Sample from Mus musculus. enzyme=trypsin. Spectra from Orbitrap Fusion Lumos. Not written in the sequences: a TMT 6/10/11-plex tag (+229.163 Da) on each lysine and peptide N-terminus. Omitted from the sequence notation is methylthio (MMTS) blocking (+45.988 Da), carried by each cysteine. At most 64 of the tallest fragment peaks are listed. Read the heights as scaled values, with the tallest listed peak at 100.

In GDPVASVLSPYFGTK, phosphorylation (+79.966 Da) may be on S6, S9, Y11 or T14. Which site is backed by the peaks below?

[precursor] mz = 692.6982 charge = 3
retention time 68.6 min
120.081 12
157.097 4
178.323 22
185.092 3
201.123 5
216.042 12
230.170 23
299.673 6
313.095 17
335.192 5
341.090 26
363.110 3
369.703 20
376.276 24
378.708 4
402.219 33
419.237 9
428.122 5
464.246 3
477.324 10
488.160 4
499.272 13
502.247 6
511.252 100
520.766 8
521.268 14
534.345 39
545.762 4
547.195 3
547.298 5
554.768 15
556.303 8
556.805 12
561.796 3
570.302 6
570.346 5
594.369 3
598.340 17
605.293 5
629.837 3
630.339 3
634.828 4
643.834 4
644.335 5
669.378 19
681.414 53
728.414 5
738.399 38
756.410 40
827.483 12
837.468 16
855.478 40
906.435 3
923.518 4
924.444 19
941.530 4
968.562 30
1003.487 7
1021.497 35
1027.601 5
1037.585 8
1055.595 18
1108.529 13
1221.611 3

Fits Y11, not S9: y6^2 at 511.252, y5 at 924.444 and y6 at 1021.497. There is a fit between y2 at 477.324, y3 at 534.345 and y4 at 681.414 and Y11, and none between y2 at 477.324, y3 at 534.345 and y4 at 681.414 and T14. The fragment evidence, y6^2 at 511.252, b6 at 756.410 and b7 at 855.478, agrees with Y11 but not with S6. The site turns out to be Y11: GDPVASVLSPY[Phospho]FGTK.

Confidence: 99%
Matched peaks: 511.252 -> y6^2, 681.414 -> y4, 756.410 -> b6, 855.478 -> b7, 534.345 -> y3, 738.399 -> b6-H2O, 1021.497 -> y6, 402.219 -> b2, 968.562 -> b8, 341.090 -> PY[Phospho] internal, 376.276 -> y1, 230.170 -> intact tag, 669.378 -> b5, 924.444 -> y5, 1055.595 -> b9, 598.340 -> b4, 313.095 -> PY[Phospho]-CO internal, 837.468 -> b7-H2O, 554.768 -> y7^2, 1108.529 -> y7, 499.272 -> b3, 827.483 -> a7, 216.042 -> imm Y(ph), 120.081 -> imm F, 477.324 -> y2, 1037.585 -> b9-H2O, 1003.487 -> y6-H2O, 502.247 -> y6-H2O^2, 428.122 -> SPY[Phospho] internal, 728.414 -> a6, 570.346 -> a4, 1027.601 -> a9, 201.123 -> LS internal, 545.762 -> y7-H2O^2, 157.097 -> SP-CO internal, 488.160 -> PY[Phospho]F internal, 1221.611 -> y8, 185.092 -> SP internal, 906.435 -> y5-H2O